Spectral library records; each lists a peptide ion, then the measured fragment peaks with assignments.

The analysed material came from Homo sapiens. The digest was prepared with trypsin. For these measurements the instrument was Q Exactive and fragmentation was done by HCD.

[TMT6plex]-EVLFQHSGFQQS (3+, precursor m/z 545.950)
120.081/53 "imm F";136.076/23;158.092/13;171.076/4;175.119/37;179.093/4;188.159/7;199.072/20;206.093/8;207.088/4 "int. HS-H2O";
216.098/23 "y_2-H2O+";217.082/41 "y_2-NH3+";221.103/8;225.098/16 "int. HS";230.170/61 "whole tag";245.181/4;248.181/48;249.098/5;264.109/4;276.134/5 "int. FQ";
287.191/10;310.103/4;321.156/13;328.114/14;331.217/9 "a_1+";359.213/36 "b_1+";365.239/9;372.281/8;376.276/27;383.183/4;
400.276/28;401.193/8;430.286/10 "a_2+";431.204/5;458.281/63 "b_2+";478.283/12;492.279/29 "b_6++";513.360/57;521.798/12;526.790/20 "b_7-H2O++";
535.795/23 "b_7++";541.302/7;543.371/4 "a_3+";555.299/41 "b_8-H2O++";564.307/34 "b_8++";571.365/79 "b_3+";614.836/5;623.842/21;626.444/42;637.845/10 "b_9++";
643.474/4;644.380/4;646.354/9;690.440/9 "a_4+";692.408/12;718.434/55 "b_4+";735.458/15;754.503/32;818.496/9 "a_5+";846.492/100 "b_5+";
862.514/12;933.552/23;934.551/52;937.558/40
Confidence in the match: 99%

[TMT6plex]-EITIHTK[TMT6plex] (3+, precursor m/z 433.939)
120.081/2;136.076/2;156.077/2;166.061/2;166.098/2;173.149/2;175.119/7;175.156/2;176.160/5;186.153/4;
188.160/5;222.655/2;229.167/2;230.159/2 "y_2-H2O++";230.170/69 "whole tag";239.114/7 "int. HT";248.181/22;273.212/5;298.690/34 "y_3-H2O++";301.207/6;
301.243/2;307.695/12 "y_3++";313.207/4;320.715/2;331.218/13 "a_1+";331.253/2;343.253/4;351.258/2;359.213/48 "b_1+";365.238/2;
367.229/5;372.281/11;373.252/3;376.276/58 "y_1+";401.283/85;414.291/10;427.937/9 "p-H2O+++";444.302/15 "a_2+";459.315/7 "y_2-H2O+";472.297/57 "b_2+";
476.320/4;477.324/93 "y_2+";487.308/22;489.360/4;513.334/2;526.007/2;527.376/6;529.318/23;529.355/7;545.351/11 "a_3+";
555.334/29 "b_3-H2O+";572.342/2;572.398/3;573.345/100 "b_3+";596.370/13 "y_3-H2O+";609.356/2;614.380/18 "y_3+";642.402/5;643.436/11;644.435/18;
658.434/9 "a_4+";668.419/10 "b_4-H2O+";686.428/21 "b_4+";708.426/2
Confidence in the match: 99%

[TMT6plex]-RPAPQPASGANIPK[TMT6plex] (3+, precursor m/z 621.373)
141.102/1 "int. PA-CO";169.097/2 "int. PA";175.119/4;226.119/2 "int. PQ";230.170/24 "whole tag";237.168/12 "y_2++";243.108/4 "int. GAN";248.180/7;251.102/2;263.687/2;
277.683/1 "b_3++";316.202/2;318.214/2;326.210/2 "b_4++";330.141/2 "int. SGAN";334.724/2;344.249/7;369.244/2;376.242/13;376.275/20 "y_1+";
384.188/2 "int. QPAS";386.270/6 "b_1+";390.200/1;390.240/17 "b_5++";393.140/1;416.771/2;438.766/11 "b_6++";460.286/9;472.327/4;473.294/2;
473.328/100 "y_2+";474.285/11 "b_7++";498.232/3 "int. PASGAN";503.802/2;517.799/8 "b_8++";532.312/1;532.814/2;537.337/10 "b_3-NH3+";546.311/16 "b_9++";554.361/1 "b_3+";
567.833/8;577.350/2;581.829/13 "b_10++";586.413/5 "y_3+";616.032/2;616.343/2;624.852/6;638.851/30 "b_11++";651.415/1 "b_4+";672.882/2;
681.897/2;695.392/2 "b_12++";711.420/2;751.477/7 "a_5+";762.445/6 "b_5-NH3+";779.475/13 "b_5+";852.993/1;915.550/2 "y_7+";919.573/2;1134.664/4;
1248.701/5 "a_11+";1276.692/7 "b_11+";1361.785/9 "y_12-H2O+";1692.605/1
Confidence in the match: 99%

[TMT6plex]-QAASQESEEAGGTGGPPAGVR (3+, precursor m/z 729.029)
138.055/10;148.060/5;151.917/6;155.082/6 "int. GP";158.600/6;169.294/5;175.119/33 "y_1+";176.095/6;178.262/5;181.060/9;
187.655/8;199.071/10 "int. ES-H2O";216.098/7 "int. SQ";217.081/7 "int. ES";223.103/6;230.170/61 "whole tag";237.098/7;241.082/14;247.197/7;248.180/11;
248.451/7;298.679/10 "y_6++";316.116/9;328.114/9 "int. ESE-H2O";346.123/10 "int. ESE";358.228/21 "b_1+";376.275/10;411.413/8;422.723/13;429.266/54 "b_2+";
439.712/13;496.225/9;499.298/20 "y_5+";500.304/82 "b_3+";554.483/10;586.354/11;587.334/51 "b_4+";596.351/47 "y_6+";636.342/12 "y_7-NH3+";653.373/40 "y_7+";
662.102/10;693.370/12 "y_8-NH3+";710.393/90 "y_8+";715.390/63 "b_5+";716.403/10;722.649/11;785.225/10;813.468/13;844.436/72 "b_6+";868.461/37 "y_10+";
907.470/14 "y_11-H2O+";913.456/13 "b_7-H2O+";925.488/100 "y_11+";931.465/14 "b_7+";935.417/11;996.513/15 "y_12+";1052.661/12;1060.500/12;1125.569/15 "y_13+";1251.742/11;
1301.946/12;1519.762/12;1736.483/12
Confidence in the match: 99%